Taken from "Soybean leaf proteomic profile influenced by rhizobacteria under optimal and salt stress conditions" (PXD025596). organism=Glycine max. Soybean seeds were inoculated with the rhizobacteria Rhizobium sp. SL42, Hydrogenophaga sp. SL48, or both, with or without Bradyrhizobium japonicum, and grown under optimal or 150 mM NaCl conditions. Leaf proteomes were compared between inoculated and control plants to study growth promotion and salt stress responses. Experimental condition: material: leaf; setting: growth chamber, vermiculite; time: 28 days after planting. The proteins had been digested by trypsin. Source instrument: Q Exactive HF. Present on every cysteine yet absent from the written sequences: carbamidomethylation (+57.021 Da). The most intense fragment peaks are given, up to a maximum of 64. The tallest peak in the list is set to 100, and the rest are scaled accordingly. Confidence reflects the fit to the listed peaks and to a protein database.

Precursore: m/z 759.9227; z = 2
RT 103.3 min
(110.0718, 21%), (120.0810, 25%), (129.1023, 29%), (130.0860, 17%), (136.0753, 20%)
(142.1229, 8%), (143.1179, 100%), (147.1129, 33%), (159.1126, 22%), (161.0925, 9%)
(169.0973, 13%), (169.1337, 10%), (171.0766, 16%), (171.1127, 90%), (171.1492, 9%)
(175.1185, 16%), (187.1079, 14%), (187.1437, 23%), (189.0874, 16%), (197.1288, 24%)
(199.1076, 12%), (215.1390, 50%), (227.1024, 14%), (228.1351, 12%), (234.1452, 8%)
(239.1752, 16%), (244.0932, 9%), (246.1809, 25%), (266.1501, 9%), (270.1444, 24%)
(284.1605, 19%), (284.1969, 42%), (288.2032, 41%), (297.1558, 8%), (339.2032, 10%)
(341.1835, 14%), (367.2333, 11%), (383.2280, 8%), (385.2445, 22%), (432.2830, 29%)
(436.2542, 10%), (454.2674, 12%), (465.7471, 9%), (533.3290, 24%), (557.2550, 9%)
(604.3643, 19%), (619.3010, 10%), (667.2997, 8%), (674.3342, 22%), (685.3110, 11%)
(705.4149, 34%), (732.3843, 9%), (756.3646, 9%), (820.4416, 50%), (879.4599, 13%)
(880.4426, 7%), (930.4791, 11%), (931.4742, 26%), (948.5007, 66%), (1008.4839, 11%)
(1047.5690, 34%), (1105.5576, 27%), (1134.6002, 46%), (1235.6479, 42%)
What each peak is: 129.1023 y1-H2O, 130.0860 y1-NH3, 143.1179 a2, 147.1129 y1, 159.1126 internal SV-CO, 161.0925 internal TS-CO, 169.0973 internal SV-H2O, 171.0766 internal TS-H2O, 171.1127 b2, 187.1079 internal SV, 187.1437 internal LT-CO, 189.0874 internal TS, 197.1288 internal LT-H2O, 215.1390 internal LT, 228.1351 internal VQ, 244.0932 internal QD, 246.1809 y2, 284.1969 b3, 367.2333 b4-H2O, 385.2445 b4, 432.2830 y4, 454.2674 b5-H2O, 465.7471 y9-H2O(2+), 533.3290 y5, 604.3643 y6, 705.4149 y7, 820.4416 y8, 931.4742 y9-NH3, 948.5007 y9, 1047.5690 y10, 1134.6002 y11, 1235.6479 y12
Matches:
1) GILTSVQDTATSVVK (very strong, 99%)
Calculated mass: 1517.8301 Da
Precursor mass error: +0.5 ppm
Intensity explained: 68%
Bonds covered: 12 of 14
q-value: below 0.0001
From protein: Plastid lipid-associated protein/fibrillin conserved domain-containing protein (LOC100806895, I1MFL4)
Protein positions: 239-253